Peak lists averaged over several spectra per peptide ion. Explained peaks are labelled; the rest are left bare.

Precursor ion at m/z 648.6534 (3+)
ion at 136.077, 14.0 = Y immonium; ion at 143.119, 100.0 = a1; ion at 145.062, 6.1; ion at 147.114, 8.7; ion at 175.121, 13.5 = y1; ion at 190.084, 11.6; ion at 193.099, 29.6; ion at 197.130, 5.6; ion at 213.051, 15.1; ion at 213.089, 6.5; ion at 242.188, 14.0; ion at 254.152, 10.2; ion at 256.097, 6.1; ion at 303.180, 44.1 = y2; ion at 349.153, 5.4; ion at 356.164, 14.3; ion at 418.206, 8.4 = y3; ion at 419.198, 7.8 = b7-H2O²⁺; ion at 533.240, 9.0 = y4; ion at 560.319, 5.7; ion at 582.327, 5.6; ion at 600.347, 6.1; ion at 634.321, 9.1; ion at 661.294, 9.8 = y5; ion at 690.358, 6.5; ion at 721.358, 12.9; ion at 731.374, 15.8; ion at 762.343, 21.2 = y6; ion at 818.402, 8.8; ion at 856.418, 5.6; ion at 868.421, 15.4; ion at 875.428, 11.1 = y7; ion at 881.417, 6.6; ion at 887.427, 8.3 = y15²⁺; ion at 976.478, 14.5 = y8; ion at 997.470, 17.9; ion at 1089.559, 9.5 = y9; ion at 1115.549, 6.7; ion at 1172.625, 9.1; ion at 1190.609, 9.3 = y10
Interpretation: (cam)-LPEGYHTLTLTQDDQR (strong, 95%)
Modified residues: carbamidomethylation on the N-terminus
Calculated mass: 1942.9385 Da
Explained intensity: 51%
Cleavages seen: 11 of 15
Organism: Escherichia coli

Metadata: Organism: Escherichia coli. These are HCD spectra.